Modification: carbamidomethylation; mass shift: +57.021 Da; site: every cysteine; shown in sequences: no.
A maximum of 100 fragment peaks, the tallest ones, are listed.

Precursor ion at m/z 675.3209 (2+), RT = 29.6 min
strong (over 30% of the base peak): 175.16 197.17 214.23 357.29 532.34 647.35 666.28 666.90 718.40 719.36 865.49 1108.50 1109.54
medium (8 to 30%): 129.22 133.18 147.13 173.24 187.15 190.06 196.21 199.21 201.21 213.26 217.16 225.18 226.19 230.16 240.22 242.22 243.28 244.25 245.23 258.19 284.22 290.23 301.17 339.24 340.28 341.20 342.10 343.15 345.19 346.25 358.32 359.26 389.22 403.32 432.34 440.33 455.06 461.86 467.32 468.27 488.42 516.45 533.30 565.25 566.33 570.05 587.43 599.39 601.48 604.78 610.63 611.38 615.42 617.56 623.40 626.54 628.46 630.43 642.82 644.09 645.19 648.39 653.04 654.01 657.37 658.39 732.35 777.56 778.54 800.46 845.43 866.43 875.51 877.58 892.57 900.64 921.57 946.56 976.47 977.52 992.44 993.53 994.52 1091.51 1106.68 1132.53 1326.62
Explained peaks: [(175.16, "y1"), (214.23, "a2"), (225.18, "b2-NH3"), (242.22, "b2"), (339.24, "b3-H2O"), (340.28, "b3-NH3"), (357.29, "b3"), (403.32, "y3"), (467.32, "b4-H2O"), (468.27, "b4-NH3"), (532.34, "y4"), (533.30, "y4 isotope"), (647.35, "y5"), (648.39, "y5 isotope"), (666.28, "p-H2O 2+"), (718.40, "y6"), (719.36, "y6 isotope"), (800.46, "b7-H2O"), (865.49, "y7"), (866.43, "y7 isotope"), (976.47, "y8-NH3"), (977.52, "y8-NH3 isotope"), (993.53, "y8"), (994.52, "y8 isotope"), (1091.51, "y9-NH3"), (1108.50, "y9"), (1109.54, "y9 isotope")]
Call: QIDQFAN[Deamidated]EVER - 0.95
Mods: deamidation on N7; Chemical formula: C57H88N16O22; Error: +1.0 ppm; Matched intensity: 45%; Cleavages seen: 8 of 10; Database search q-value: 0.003; From protein: Dehydrogenase/reductase SDR family member 6 (BDH2, Q9BUT1); Species: Homo sapiens; Neutral mass: 1348.627 Da

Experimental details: The material is from Homo sapiens. Digestion of the proteins employed trypsin. Peptides were fragmented with HCD and the spectra were recorded on Orbitrap Fusion. Fragments were measured at unit resolution, so match them within 0.5 m/z.